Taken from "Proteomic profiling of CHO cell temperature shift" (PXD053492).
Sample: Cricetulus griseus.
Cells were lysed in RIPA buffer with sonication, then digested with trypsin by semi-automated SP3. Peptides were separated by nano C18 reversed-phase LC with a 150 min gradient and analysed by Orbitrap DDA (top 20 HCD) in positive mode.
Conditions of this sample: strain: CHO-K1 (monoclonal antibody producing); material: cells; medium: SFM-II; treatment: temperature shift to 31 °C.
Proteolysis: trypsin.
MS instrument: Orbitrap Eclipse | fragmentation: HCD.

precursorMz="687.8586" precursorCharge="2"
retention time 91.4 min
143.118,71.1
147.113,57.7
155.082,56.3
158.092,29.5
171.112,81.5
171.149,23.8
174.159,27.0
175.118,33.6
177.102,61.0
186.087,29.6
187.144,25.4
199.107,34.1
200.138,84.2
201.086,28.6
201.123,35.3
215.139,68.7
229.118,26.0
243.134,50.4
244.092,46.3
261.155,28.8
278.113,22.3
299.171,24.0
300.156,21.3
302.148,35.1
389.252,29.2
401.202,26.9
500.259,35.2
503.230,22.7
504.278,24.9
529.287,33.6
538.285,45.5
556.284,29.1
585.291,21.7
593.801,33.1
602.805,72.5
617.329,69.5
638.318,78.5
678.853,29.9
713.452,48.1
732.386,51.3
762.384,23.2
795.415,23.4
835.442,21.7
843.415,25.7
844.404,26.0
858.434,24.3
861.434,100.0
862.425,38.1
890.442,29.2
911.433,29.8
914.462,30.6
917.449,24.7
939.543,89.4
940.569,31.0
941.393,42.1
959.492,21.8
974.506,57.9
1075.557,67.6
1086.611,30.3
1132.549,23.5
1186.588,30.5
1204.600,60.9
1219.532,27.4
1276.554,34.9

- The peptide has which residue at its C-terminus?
  The residue is lysine (K).

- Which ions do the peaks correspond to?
  147.11  y1 +K
261.16  y2 +N
389.25  y3 +K
504.28  y4 +D
732.39  y6 +DL
861.43  y7 +E
974.51  y8 +L
1075.56  y9 +T
538.29  y9++
1204.60  y10 +E
602.81  y10++
638.32  y11++ +A
171.11  b2 +VA
300.16  b3 +E
401.20  b4 +T
843.42  y7-H2O
844.40  y7-NH3
529.29  y9-H2O++
1186.59  y10-H2O
593.80  y10-H2O++
143.12  a2
678.85  p-H2O++
187.14  int. TL-CO
201.09  int. AE
201.12  int. DL-CO
215.14  int. TL
229.12  int. DL
243.13  int. LE

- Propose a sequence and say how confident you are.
  VAETLEDLDKNK, 99%